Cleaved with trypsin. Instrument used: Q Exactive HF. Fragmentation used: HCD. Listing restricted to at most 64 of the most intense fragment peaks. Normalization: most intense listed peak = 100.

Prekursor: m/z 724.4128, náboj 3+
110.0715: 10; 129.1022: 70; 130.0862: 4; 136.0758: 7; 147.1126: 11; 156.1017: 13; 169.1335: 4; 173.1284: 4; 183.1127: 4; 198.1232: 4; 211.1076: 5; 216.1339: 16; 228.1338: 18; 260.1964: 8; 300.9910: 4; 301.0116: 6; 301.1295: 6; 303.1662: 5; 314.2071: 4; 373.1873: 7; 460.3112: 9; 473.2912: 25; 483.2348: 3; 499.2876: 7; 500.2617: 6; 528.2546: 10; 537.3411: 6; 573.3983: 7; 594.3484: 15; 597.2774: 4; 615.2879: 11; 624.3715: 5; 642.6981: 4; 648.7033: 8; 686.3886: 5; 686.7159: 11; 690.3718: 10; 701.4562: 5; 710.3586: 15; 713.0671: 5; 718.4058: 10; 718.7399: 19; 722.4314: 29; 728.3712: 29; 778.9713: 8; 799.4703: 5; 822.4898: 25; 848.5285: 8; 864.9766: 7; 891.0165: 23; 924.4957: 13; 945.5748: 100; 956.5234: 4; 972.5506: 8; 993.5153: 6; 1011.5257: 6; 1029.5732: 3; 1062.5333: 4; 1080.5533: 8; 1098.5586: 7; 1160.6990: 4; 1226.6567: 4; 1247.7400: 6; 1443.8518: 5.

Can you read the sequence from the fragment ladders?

A precursor at m/z 724.4128 with charge 3+ means a neutral mass of 2170.217 Da.

The y series goes from the C-terminus, and its starting value is water plus a proton (19.018):
y1 147.1126: +128.0948 = K
y2 260.1964: +113.0838 = L/I
y? 460.3112: +200.1148 = a gap that could be L/I + S, or T + V
y? 573.3983: +113.0871 = L/I
y? 701.4562: +128.0579 = Q
y? 848.5285: +147.0723 = F
y? 945.5748: +97.0463 = P
y? 1160.6990: +215.1242 = a gap that could be K + S
y? 1247.7400: +87.0410 = S
y? 1443.8518: +196.1118 = a gap that could be P + V
MH+ minus the last y ion: 727.37 = unidentified residues

b series, reading in from the N-terminus, initial value a proton (1.007):
b2 228.1338: +227.1265 = a gap that could be A + R, or L/I + N, or Q + V
b4 528.2546: +300.1208 = a gap that could be H + Y, or N + W
b5 615.2879: +87.0333 = S
b6 728.3712: +113.0833 = L/I
b8 924.4957: +196.1245 = a gap that could be P + V
b9 1011.5257: +87.0300 = S
b10 1098.5586: +87.0329 = S
b11 1226.6567: +128.0981 = K

Sequence with mass gaps: [gap 227.1265][gap 300.1208]SL[gap 196.1245]SSKPFQL[gap 200.1148]LK. I and L are not distinguished.

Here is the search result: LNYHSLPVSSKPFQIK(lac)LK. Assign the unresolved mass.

LN accounts for the 227.1265 gap (calc. 227.127).
YH accounts for the 300.1208 gap (calc. 300.122).
PV accounts for the 196.1245 gap (calc. 196.121).
K(lac) accounts for the 200.1148 gap (calc. 200.116).
Calculated mass 2170.215 Da; observed 2170.217 Da.

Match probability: 90%
Ion assignments: 945.5748 is y7; 129.1022 is y1-H2O; 722.4314 is y12²⁺; 728.3712 is b6; 822.4898 is y14²⁺; 473.2912 is y7²⁺; 891.0165 is y15²⁺; 718.7399 is parent-NH3³⁺; 228.1338 is b2; 216.1339 is internal SK; 710.3586 is b6-H2O; 594.3484 is y15³⁺; 924.4957 is b8; 147.1126 is y1; 615.2879 is b5; 686.7159 is y17³⁺; 528.2546 is b4; 718.4058 is parent-H2O³⁺; 110.0715 is imm. H; 460.3112 is y3; 778.9713 is y13²⁺; 260.1964 is y2; 848.5285 is y6; 648.7033 is y16³⁺; 1080.5533 is b10-H2O; 972.5506 is y16²⁺; 1098.5586 is b10; 499.2876 is internal PVSSK; 373.1873 is b3-H2O; 573.3983 is y4; 136.0758 is imm. Y; 301.1295 is internal YH; 500.2617 is a4; 537.3411 is y8²⁺; 993.5153 is b9-H2O; 1247.7400 is y10; 1011.5257 is b9; 799.4703 is internal PFQIK(lac)L; 1443.8518 is y12; 686.3886 is internal PFQIK(lac); 701.4562 is y5; 211.1076 is b2-NH3; 303.1662 is internal SSK; 624.3715 is y10²⁺; 198.1232 is internal SK-H2O; 597.2774 is b5-H2O; 314.2071 is internal IK(lac); 130.0862 is y1-NH3; 1226.6567 is b11; 956.5234 is b16²⁺; 1160.6990 is y9; 1029.5732 is y17²⁺